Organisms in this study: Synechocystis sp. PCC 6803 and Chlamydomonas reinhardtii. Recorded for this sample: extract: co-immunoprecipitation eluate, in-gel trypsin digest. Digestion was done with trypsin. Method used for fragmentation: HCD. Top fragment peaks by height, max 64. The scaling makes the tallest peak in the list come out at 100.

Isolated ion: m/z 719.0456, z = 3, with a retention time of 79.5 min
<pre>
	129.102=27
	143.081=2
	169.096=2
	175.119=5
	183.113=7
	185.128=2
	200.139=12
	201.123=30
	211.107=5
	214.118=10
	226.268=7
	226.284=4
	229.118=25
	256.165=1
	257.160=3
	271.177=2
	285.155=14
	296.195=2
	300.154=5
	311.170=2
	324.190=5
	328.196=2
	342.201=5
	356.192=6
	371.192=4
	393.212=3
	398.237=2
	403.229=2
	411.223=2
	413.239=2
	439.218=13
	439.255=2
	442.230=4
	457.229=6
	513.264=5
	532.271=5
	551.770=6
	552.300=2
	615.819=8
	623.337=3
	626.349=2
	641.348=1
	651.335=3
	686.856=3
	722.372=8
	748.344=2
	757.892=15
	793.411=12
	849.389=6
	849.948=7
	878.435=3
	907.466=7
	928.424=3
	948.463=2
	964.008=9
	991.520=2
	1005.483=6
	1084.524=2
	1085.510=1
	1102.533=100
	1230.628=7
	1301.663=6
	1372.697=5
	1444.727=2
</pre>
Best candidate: EVLDLAAAAAKPGVTTDELDR, 99%
Modifications: none
Molecular formula: C92H155N25O34
Monoisotopic mass: 2154.1168 Da
Bond coverage: 17 of 20
Protein match: Methionine aminopeptidase (CHLRE_06g279750v5, A8J1Z0)
Position in protein: 143-163
Protein's organism: Chlamydomonas reinhardtii
Measured neutral mass: 2154.115 Da
Matched peaks:
y10	1102.533
a2	201.123
b2	229.118
y15++	757.892
AAAA internal	285.155
b4-H2O	439.218
y16++	793.411
AK internal	200.139
AAA internal	214.118
y19++	964.008
y14++	722.372
y11++	615.819
y11	1230.628
y17++	849.948
y18++	907.466
y12	1301.663
y10++	551.770
b4	457.229
y9	1005.483
y7	849.389
y1	175.119
b3	342.201
y4	532.271
b3-H2O	324.190
b2-H2O	211.107
DLA internal	300.154
y13	1372.697
DLAA internal	371.192
y13++	686.856
y12++	651.335
b6-H2O	623.337
y3	403.229
y6	748.344
y8	948.463
b5-H2O	552.300
y10-H2O	1084.524
LDLA internal	413.239
AA internal	143.081
AAK internal	271.177
LA internal	185.128
LAA internal	256.165
y10-NH3	1085.510
b6	641.348